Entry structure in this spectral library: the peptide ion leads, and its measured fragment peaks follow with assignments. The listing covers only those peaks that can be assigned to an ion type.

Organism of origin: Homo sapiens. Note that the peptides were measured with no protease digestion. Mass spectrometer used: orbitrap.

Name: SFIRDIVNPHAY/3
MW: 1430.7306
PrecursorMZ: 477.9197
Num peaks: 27
110.0719 297 imm H
120.0813 918 imm F
136.0758 763 imm Y
181.1091 36 internal-HA-28
182.0816 549 y1
207.1122 999 a2
209.1037 266 internal-HA
235.1201 388 internal-PH
253.1187 50 y2
306.1559 67 internal-PHA
310.1674 37 b5^2
349.1618 32 internal-NPH
385.2178 84 internal-IRD
390.1784 409 y3
473.2690 30 b8^2
487.2299 305 y4
498.3035 30 internal-IRDI
599.3223 96 y10^2
601.2828 38 y5
619.3210 577 b5
672.8595 31 y11^2
700.3422 41 y6
704.4069 474 a6
732.4041 467 b6
831.4770 88 b7
945.5288 40 b8
1431.7397 289 precursor
P(correct): 0.99

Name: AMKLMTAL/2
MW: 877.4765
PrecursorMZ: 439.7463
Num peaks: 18
74.0609 52 imm T
84.0818 229 imm K-17
86.0972 999 imm L/I
104.0534 78 imm M
132.1025 494 y1
175.0905 147 a2
203.0847 22 b2
203.1400 110 y2
304.1835 19 y3
331.1833 14 b3
346.1793 19 internal-LMT
373.2295 26 internal-MKL
444.2645 56 b4
474.2769 20 internal-KLMT
575.3004 24 b5
658.3418 29 b6-18
676.4096 61 y6
747.3871 24 b7
P(correct): 0.99

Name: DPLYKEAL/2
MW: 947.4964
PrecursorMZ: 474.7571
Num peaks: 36
70.0661 564 imm P
84.0454 33 imm E-18
84.0817 198 imm K-17
86.0974 999 imm L/I
88.0401 56 a1
102.0557 34 imm E
132.1025 282 y1
136.0761 191 imm Y
183.1499 114 internal-PL-28
185.0928 492 a2
195.0779 23 b2-18
201.0883 15 internal-EA
203.1395 63 y2
211.1444 52 internal-PL
213.0876 276 b2
249.1608 39 internal-LY-28
277.1566 26 internal-LY
292.1669 173 internal-YK
308.1635 34 b3-18
314.1738 29 y3-18
326.1720 153 b3
329.1857 34 internal-KEA
332.1848 20 y3
403.2007 15 internal-YKE-18
405.2538 28 internal-LYK
421.2098 114 internal-YKE
460.2776 213 y4
492.2468 95 internal-YKEA
534.2958 100 internal-LYKE
605.3312 125 y5-18
623.3417 451 y5
631.3488 30 internal-PLYKE
702.3880 15 internal-PLYKEA
736.4277 156 y6
817.4143 20 b7
833.4779 166 y7
P(correct): 0.99

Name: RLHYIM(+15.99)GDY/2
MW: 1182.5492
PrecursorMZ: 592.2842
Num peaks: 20
86.0971 999 imm L/I
88.0401 35 imm D
110.0719 118 imm H
112.0871 63 imm R-17
136.0763 723 imm Y
182.0816 437 y1
270.1924 50 b2
297.1080 42 y2
320.0925 113 internal-M(+15.99)GD
342.2045 28 b5^2
379.2548 34 a3
407.2530 282 b3
415.7222 52 b6^2
433.1746 29 internal-IM(+15.99)GD
501.7439 33 b8^2
542.3188 104 a4
570.3167 253 b4
655.4058 156 a5
683.3972 202 b5
938.4805 38 b8-64
P(correct): 0.99